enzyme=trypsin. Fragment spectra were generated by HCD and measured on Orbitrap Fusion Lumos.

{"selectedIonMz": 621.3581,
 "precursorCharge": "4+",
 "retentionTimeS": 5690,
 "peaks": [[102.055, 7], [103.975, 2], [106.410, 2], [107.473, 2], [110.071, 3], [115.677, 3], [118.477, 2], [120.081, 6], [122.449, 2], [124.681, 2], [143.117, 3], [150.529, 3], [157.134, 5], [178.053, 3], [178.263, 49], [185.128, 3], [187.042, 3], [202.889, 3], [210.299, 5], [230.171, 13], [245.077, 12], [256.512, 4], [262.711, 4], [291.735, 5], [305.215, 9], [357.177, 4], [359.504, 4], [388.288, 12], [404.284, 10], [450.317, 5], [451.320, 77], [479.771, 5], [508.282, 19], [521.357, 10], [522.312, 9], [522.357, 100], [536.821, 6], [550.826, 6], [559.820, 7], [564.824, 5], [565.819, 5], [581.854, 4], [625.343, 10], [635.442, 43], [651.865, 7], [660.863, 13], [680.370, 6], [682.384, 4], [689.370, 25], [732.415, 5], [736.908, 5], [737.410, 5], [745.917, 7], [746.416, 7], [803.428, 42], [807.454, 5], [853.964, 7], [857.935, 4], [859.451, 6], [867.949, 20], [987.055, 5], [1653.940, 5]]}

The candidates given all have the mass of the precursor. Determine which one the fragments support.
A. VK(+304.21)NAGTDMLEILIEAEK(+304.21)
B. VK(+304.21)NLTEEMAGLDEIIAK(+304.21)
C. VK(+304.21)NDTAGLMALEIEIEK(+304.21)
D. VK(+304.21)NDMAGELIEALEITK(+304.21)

Choice B, VK(+304.21)NLTEEMAGLDEIIAK(+304.21). Totals of matched b and y ions: 1 for A, 11 for B, 1 for C and 1 for D.

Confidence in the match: 99%
What each peak is: 102.055 Imm-E, 157.134 internal-IA-CO, 185.128 internal-IA, 245.077 internal-DE, 305.215 intact tag, 357.177 internal-AGLD, 451.320 y1, 522.357 y2, 559.820 b7++, 581.854 y8++, 625.343 b8++, 635.442 y3, 660.863 b9++, 680.370 b10-H2O++, 689.370 b10++, 736.908 b11-H2O++, 737.410 b11-H2O++ M+1, 745.917 b11++, 746.416 b11++ M+1, 803.428 b12++, 867.949 b13++